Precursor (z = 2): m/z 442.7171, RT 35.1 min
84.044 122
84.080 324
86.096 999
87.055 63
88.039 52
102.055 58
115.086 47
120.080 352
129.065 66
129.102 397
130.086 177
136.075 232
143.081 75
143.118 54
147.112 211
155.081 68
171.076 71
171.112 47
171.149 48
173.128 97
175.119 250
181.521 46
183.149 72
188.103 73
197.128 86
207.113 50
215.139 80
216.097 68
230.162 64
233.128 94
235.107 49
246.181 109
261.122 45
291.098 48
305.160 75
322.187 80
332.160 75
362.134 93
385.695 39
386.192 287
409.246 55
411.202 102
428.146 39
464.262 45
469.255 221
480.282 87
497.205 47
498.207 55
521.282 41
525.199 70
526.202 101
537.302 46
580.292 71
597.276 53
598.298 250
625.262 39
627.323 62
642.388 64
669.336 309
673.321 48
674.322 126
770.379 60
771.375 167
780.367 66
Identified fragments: y1 +R at 175.119, y2 +F at 322.187, y3 +F at 469.255, y4 +E at 598.298, y5 +A at 669.336, y6 +T at 770.379, y6^2+ at 385.695, b2 +NT at 216.097, y2-NH3 at 305.160, y4-H2O at 580.292, a1 at 87.055, a2 at 188.103, imm E-H2O at 84.044, imm E at 102.055, imm F at 120.080
First choice: NTAEFFR (prob. 99%)
Modified residues: none; Monoisotopic mass: 883.4188 Da; Protein: NADH dehydrogenase [ubiquinone] 1 beta subcomplex subunit 3-B (KIW84_040029, A0A9D5AP60); Protein positions: 6-12; Taxon: Pisum sativum

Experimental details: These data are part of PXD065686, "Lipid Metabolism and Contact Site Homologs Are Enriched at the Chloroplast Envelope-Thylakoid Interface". Source organism: Lathyrus oleraceus. The sample: material: chloroplast membrane fraction; extract: sucrose gradient membrane fraction, in-gel tryptic digest. Enzyme used for proteolysis: trypsin. Spectra were acquired on Orbitrap Eclipse.